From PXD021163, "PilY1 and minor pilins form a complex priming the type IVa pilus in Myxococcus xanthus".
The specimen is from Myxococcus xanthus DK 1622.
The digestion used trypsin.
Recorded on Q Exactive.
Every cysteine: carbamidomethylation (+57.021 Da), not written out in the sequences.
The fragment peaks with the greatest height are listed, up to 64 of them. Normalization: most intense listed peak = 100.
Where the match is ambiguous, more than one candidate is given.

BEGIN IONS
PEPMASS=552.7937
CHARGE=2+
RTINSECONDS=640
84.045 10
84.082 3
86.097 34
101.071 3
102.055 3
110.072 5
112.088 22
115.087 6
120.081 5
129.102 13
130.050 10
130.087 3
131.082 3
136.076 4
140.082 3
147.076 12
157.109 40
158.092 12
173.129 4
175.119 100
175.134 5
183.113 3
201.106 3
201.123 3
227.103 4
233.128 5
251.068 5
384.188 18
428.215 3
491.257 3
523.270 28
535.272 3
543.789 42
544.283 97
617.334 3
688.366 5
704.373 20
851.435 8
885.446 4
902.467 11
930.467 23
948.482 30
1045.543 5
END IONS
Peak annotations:
175.12,y1 +R
688.37,y6
851.44,y7 +Y
948.48,y8 +P
617.33,b5
704.37,b6 +S
930.47,b8 +PE
157.11,y1-18
158.09,y1-17
384.19,y3-17
543.79,p-18^2
544.28,p-17^2
173.13,int SI-28
183.11,int SI-18
201.12,int SI
227.10,int PE
84.05,imm(E-18)
86.10,imm(L/I)
102.06,imm(E)
112.09,imm(R-17)
136.08,imm(Y)
ID: RPYSISPER (0.99)
PTMs: none
Formula: C48H77N15O15
Error: +0.4 ppm
Bond coverage: 6 of 8
Taxon: Myxococcus xanthus
Measured neutral mass: 1103.573 Da